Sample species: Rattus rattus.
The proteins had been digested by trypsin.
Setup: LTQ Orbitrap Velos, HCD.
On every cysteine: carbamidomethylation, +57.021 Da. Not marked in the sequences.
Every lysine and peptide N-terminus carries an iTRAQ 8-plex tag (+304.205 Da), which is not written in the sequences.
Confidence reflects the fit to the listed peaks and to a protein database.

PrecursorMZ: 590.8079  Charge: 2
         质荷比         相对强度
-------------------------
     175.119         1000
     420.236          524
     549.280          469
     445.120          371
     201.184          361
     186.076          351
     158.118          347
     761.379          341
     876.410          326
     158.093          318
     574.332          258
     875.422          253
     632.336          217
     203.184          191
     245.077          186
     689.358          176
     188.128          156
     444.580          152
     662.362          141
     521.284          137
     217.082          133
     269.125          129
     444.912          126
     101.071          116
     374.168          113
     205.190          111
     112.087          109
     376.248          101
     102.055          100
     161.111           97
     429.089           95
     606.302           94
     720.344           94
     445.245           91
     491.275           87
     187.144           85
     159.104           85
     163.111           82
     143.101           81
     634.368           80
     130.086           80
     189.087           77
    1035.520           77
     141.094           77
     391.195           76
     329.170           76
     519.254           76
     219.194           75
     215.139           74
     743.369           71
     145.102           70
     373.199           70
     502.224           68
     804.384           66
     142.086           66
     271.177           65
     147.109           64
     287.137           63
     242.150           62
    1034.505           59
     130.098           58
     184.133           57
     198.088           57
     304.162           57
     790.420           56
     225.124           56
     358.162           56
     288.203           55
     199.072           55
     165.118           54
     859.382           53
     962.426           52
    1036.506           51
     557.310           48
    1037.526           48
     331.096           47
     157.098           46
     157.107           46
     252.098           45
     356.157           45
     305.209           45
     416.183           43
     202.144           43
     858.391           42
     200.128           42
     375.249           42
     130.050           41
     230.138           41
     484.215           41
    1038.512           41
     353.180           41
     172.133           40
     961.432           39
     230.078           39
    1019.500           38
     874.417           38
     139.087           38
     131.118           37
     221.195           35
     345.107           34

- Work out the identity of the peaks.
  175.119 y1, 420.236 b1, 549.280 b2, 761.379 y6, 158.093 y1-NH3, 632.336 y5, 662.362 b3, 521.284 a2, 101.071 immonium Q, 374.168 y3-NH3, 112.087 immonium R-NH3, 102.055 immonium E, 634.368 a3, 391.195 y3, 519.254 y4, 743.369 y6-H2O, 502.224 y4-NH3, 287.137 y2-NH3, 304.162 y2, 790.420 b4, 157.107 y1-H2O, 305.209 intact tag

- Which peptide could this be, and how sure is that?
  #1 DELQSER: 99%